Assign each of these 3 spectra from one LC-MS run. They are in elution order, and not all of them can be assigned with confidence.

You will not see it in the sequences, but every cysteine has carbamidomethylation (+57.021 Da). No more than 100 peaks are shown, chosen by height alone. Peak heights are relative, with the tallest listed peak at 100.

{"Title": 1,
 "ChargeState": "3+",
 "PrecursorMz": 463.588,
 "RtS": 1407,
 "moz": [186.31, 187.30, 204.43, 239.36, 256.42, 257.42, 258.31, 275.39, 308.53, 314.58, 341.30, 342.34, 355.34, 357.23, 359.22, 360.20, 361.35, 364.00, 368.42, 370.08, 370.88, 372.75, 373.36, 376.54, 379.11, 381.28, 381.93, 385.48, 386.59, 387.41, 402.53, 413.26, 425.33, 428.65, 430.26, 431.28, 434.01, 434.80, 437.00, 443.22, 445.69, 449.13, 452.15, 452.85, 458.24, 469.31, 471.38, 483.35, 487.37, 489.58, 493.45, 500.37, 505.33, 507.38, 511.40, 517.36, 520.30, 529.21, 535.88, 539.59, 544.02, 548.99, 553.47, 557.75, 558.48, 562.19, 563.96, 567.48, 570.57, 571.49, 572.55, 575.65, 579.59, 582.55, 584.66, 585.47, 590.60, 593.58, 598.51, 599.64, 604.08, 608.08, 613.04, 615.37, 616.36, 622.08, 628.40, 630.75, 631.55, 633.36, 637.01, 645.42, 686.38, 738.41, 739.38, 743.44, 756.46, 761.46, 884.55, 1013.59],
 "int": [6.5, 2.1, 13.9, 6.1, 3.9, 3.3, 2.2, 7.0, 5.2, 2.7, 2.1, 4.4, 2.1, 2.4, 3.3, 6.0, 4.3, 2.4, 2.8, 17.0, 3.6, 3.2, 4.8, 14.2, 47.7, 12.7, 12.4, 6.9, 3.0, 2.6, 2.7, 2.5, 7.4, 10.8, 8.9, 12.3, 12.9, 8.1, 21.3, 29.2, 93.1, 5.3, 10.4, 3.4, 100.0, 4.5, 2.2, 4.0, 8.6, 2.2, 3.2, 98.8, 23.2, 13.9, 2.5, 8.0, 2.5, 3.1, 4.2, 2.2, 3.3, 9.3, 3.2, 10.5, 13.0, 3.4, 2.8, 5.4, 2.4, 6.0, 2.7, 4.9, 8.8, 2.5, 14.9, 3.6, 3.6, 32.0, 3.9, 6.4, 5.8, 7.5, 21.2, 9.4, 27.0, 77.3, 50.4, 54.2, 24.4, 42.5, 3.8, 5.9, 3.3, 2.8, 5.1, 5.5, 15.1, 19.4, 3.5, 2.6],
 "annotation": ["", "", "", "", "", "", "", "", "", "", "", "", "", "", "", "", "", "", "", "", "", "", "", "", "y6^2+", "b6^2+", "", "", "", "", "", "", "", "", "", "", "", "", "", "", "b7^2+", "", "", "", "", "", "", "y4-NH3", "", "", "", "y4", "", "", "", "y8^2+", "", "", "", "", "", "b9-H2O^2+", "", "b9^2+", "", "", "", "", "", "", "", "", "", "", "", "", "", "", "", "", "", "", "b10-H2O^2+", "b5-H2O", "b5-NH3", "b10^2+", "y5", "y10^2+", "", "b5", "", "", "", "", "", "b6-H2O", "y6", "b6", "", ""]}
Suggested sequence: ELLNYQQKPQK
Assignment confidence: 0.90

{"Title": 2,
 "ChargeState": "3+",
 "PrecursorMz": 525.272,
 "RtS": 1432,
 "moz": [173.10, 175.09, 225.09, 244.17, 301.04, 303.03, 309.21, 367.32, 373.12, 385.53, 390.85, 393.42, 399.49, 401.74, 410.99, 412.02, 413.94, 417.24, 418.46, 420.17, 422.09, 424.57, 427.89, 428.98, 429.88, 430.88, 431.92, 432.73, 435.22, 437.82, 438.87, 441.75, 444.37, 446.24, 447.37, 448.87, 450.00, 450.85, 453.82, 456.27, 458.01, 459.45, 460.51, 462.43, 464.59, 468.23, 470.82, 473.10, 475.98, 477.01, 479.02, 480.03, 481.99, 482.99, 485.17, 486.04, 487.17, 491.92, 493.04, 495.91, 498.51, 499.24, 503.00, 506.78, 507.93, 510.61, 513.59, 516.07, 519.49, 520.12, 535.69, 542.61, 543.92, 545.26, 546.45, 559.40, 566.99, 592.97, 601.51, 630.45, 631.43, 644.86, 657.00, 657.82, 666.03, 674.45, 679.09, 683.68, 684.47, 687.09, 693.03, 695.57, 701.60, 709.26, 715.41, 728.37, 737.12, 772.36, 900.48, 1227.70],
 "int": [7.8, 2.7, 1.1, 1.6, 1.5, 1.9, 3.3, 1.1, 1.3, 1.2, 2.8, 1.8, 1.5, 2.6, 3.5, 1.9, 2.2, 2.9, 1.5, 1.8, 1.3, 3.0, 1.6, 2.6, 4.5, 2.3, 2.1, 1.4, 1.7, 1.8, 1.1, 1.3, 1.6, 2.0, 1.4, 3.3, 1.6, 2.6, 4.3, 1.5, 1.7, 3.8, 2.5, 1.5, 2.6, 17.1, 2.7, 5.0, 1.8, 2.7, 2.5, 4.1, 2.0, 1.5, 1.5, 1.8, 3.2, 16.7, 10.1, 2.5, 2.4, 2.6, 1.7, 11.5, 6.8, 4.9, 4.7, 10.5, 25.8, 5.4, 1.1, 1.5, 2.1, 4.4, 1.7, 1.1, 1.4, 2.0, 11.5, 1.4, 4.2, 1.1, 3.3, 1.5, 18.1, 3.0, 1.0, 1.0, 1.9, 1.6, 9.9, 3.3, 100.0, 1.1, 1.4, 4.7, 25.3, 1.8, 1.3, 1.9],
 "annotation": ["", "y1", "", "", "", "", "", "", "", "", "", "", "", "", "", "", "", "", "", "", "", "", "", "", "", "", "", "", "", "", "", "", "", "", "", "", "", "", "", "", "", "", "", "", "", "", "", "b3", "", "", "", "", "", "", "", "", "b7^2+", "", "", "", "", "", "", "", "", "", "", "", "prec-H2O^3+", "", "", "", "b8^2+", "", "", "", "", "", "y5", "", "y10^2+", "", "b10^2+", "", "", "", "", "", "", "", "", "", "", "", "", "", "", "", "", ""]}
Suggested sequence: RRCILCNLPESR
Assignment confidence: 0.85

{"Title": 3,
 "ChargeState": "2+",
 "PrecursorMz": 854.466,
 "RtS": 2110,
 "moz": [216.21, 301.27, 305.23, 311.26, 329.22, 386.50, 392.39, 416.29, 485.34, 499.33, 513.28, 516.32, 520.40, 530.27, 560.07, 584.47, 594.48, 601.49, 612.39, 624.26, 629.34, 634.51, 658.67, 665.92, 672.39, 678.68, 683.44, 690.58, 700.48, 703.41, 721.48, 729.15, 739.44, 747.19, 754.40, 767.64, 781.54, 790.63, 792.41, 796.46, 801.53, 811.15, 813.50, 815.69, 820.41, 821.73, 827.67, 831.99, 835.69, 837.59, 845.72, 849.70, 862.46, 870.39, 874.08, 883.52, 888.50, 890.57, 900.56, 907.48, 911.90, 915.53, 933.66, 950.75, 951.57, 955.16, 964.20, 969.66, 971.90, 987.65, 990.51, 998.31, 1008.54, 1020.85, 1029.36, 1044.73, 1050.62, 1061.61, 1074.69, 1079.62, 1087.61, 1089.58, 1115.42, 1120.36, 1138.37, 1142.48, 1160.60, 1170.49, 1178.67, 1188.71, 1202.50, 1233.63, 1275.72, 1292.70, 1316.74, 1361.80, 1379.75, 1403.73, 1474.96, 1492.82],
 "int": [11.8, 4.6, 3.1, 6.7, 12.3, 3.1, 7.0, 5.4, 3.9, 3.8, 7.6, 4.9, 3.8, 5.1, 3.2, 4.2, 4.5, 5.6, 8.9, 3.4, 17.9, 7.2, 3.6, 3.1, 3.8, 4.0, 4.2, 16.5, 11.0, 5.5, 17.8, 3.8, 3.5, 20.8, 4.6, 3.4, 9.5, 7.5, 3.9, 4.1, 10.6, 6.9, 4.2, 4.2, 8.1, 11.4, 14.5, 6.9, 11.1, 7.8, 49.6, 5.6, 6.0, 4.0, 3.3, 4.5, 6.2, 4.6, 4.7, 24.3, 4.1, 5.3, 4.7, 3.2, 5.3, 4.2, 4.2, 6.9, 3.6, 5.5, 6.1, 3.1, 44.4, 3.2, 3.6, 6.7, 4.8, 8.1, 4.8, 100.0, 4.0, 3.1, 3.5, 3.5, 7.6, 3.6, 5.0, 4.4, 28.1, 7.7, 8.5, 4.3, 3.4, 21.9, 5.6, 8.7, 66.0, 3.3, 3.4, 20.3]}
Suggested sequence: unidentified

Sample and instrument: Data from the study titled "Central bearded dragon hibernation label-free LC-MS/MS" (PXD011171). Sample: Pogona vitticeps. Proteins were proteolysed with trypsin. Instrument of acquisition: Orbitrap Fusion Lumos. Fragment tolerance: 0.5 m/z.